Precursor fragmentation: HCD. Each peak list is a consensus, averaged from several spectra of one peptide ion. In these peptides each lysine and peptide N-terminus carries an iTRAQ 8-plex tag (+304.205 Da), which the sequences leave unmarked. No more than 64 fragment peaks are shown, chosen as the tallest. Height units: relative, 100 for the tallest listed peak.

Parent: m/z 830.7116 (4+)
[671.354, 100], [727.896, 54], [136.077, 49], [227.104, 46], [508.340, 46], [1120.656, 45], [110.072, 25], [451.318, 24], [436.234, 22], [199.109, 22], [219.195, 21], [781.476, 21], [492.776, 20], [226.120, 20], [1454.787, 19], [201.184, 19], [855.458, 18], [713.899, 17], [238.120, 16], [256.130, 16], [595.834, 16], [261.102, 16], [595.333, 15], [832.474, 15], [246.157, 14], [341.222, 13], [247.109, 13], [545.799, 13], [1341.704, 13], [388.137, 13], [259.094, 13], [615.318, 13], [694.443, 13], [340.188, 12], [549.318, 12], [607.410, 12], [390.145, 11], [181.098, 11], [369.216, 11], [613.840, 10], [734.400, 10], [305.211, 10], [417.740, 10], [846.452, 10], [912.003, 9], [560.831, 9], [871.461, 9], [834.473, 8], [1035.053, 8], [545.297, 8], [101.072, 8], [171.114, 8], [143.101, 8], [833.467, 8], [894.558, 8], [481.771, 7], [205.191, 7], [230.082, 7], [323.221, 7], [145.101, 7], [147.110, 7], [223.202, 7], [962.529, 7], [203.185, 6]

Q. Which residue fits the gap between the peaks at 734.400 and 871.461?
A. The difference is 137.061, which corresponds to histidine (H), residue mass 137.059.

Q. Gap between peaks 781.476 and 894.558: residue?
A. The spacing of 113.082 matches leucine or isoleucine (L/I), whose residue mass is 113.084.

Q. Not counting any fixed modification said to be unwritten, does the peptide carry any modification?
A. No, none.

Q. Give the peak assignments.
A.
mz,ion
451.318,y1 +K
508.340,y2 +G
607.410,y3 +V
694.443,y4 +S
781.476,y5 +S
894.558,y6 +I
1120.656,y8 +PE
560.831,y8^2
734.400,b5
871.461,b6 +H
436.234,b6^2
492.776,b7^2 +L
549.318,b8^2 +I
613.840,b9^2 +E
1341.704,b10 +D
671.354,b10^2
1454.787,b11 +I
727.896,b11^2
855.458,b14^2 +PTG
912.003,b15^2 +I
846.452,b14-18^2
1035.053,b17-18^2
171.114,internal GI
181.098,internal PT-18
199.109,internal PT
227.104,internal PE
238.120,internal PTG-18
256.130,internal PTG
340.188,internal IPE
369.216,internal IPTG
110.072,immonium H
136.077,immonium Y
305.211,whole tag

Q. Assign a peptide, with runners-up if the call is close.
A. GEATAHLIEDIPTGIYTIPEISSVGK
Assignment confidence: secure, 99%

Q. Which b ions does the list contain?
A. b5, b6, b7, b8, b9, b10, b11, b14 and b15.

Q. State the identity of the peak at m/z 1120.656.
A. m/z 1120.656 is y8: the last 8 residues (PEISSVGK), charge 1+.